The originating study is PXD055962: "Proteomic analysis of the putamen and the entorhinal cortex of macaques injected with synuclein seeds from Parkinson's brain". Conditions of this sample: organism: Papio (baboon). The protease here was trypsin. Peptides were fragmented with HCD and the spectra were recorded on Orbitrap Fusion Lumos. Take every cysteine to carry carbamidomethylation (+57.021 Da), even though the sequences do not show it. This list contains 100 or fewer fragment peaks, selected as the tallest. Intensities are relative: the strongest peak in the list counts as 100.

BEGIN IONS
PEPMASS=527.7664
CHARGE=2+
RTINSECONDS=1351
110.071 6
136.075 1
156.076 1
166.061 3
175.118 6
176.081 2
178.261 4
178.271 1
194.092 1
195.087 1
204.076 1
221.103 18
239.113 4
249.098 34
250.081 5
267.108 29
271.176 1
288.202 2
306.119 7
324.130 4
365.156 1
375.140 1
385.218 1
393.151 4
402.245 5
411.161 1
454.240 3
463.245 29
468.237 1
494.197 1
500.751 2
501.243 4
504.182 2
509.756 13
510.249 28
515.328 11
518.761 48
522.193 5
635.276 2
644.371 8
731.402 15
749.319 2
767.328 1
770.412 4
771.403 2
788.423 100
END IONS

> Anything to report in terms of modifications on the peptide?
None.

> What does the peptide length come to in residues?
Number of residues: 9.

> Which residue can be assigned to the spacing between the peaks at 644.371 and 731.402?
Observed difference: 87.031. Matching residue: serine (S). Residue mass: 87.032.

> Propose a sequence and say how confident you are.
EHGSELNLR, probability 99%

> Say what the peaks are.
788.42 (y7), 518.76 (parent-18^2), 249.10 (b2-18), 463.25 (y8^2), 267.11 (b2), 731.40 (y6), 515.33 (y4), 644.37 (y5), 306.12 (b3-18), 175.12 (y1), 110.07 (H immonium), 402.25 (y3), 522.19 (b5-18), 239.11 (a2), 324.13 (b3), 393.15 (b4-18), 770.41 (y7-18), 454.24 (y8-18^2), 288.20 (y2), 771.40 (y7-17), 749.32 (b7-18), 635.28 (b6-18), 195.09 (int HG), 767.33 (b7), 385.22 (y3-17), 411.16 (b4), 271.18 (y2-17)

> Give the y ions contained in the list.
y1, y2, y3, y4, y5, y6, y7 and y8.

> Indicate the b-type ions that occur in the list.
b2, b3, b4 and b7.

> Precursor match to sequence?
By calculation the m/z is 527.7674, which means an error of -2.0 ppm.

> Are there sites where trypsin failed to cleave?
No missed cleavages.